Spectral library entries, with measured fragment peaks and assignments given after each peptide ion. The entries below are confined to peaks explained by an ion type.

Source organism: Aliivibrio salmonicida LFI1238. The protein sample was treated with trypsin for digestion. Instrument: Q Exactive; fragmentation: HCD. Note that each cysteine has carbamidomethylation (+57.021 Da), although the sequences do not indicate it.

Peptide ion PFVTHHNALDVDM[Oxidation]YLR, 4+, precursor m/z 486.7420
x=136.076 y=41 (immonium Y)
x=158.092 y=21 (y1-NH3)
x=175.119 y=93 (y1)
x=201.124 y=18 (internal-VT)
x=217.134 y=95 (a2)
x=245.128 y=64 (b2)
x=288.203 y=65 (y2)
x=417.206 y=45 (b7^2)
x=451.266 y=99 (y3)
x=452.725 y=66 (b8^2)
x=534.304 y=48 (y4-CH4SO)
x=566.781 y=100 (b10^2)
x=598.303 y=25 (y4)
x=649.330 y=52 (y5-CH4SO)
x=673.827 y=16 (b12^2)
x=713.328 y=24 (y5)
x=719.365 y=21 (b6)
x=863.426 y=16 (y7-CH4SO)
Match confidence: 99%

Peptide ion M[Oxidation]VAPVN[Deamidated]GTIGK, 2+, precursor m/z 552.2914
x=84.081 y=36 (immonium K-NH3)
x=86.097 y=100 (immonium L/I)
x=129.102 y=43 (y1-H2O)
x=130.086 y=17 (y1-NH3)
x=147.113 y=18 (y1)
x=169.133 y=8 (internal-PV-CO)
x=183.113 y=17 (b2-CH4SO)
x=186.124 y=7 (y2-H2O)
x=197.128 y=11 (internal-PV)
x=204.134 y=22 (y2)
x=215.139 y=16 (internal-TI)
x=219.116 y=77 (a2)
x=247.111 y=57 (b2)
x=254.150 y=22 (b3-CH4SO)
x=318.148 y=49 (b3)
x=475.288 y=8 (y5)
x=590.314 y=16 (y6)
x=786.434 y=23 (y8)
x=857.473 y=9 (y9)
Match confidence: 98%

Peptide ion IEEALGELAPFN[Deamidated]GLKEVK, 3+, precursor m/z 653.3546
x=143.118 y=12 (internal-LG-CO)
x=147.113 y=18 (y1)
x=171.113 y=20 (internal-LG)
x=185.128 y=12 (internal-AL)
x=187.071 y=24 (internal-GE)
x=201.087 y=16 (internal-EA)
x=215.139 y=80 (a2)
x=217.133 y=25 (internal-PF-CO)
x=243.134 y=76 (b2)
x=245.128 y=9 (internal-PF)
x=246.181 y=19 (y2)
x=259.092 y=12 (internal-EE)
x=300.155 y=58 (internal-LGE)
x=312.119 y=12 (internal-EEA-H2O)
x=314.171 y=10 (internal-EAL)
x=330.129 y=23 (internal-EEA)
x=357.213 y=10 (y3-H2O)
x=371.192 y=20 (internal-EALG)
x=372.175 y=19 (b3)
x=443.213 y=21 (b4)
x=516.790 y=34 (y9^2)
x=552.309 y=9 (y10^2)
x=658.356 y=9 (internal-PFN[Deamidated]GLK)
x=673.424 y=33 (y6)
x=742.361 y=15 (b7)
x=788.452 y=47 (y7)
x=935.519 y=21 (y8)
x=1014.562 y=10 (y9-H2O)
x=1032.572 y=100 (y9)
x=1103.609 y=24 (y10)
Match confidence: 98%